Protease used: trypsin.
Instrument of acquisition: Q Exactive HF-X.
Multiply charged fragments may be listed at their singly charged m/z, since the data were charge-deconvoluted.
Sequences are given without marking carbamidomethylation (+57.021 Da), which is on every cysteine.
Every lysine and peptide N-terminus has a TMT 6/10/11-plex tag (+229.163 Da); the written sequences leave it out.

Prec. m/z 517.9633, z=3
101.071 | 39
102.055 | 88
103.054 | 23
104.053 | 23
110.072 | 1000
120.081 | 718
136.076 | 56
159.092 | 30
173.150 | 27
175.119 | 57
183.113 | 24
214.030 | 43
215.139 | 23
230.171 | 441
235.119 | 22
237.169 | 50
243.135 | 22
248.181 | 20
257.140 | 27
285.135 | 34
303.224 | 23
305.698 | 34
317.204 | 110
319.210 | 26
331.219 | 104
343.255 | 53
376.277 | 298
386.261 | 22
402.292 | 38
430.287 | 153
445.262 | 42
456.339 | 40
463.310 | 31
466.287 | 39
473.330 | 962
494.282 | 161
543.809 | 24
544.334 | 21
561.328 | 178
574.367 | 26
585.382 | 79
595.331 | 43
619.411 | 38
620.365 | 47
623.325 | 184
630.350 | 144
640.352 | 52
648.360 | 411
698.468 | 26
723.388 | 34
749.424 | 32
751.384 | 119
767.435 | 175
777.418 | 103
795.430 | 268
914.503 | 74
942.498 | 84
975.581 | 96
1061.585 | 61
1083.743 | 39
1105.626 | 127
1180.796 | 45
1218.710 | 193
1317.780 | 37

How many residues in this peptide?
Length: 9 residues.

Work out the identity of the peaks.
376.277	y1 +K
473.330	y2 +P
237.169	y2^2
305.698	y3^2 +H
317.204	b1 +S
430.287	b2 +I
561.328	b3 +M
648.360	b4 +S
795.430	b5 +F
942.498	b6 +F
630.350	b4-H2O
777.418	b5-H2O
402.292	a2
620.365	a4
767.435	a5
914.503	a6
235.119	HP internal
257.140	FH-CO internal
285.135	FH internal
104.053	immonium M
110.072	immonium H
120.081	immonium F
230.171	tag ion

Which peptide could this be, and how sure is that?
SIMSFFHPK
Match confidence: 99%

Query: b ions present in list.
b1, b2, b3, b4, b5 and b6.

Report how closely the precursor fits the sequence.
A theoretical m/z of 517.9634 puts the error at -0.3 ppm.

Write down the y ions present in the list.
y1, y2 and y3.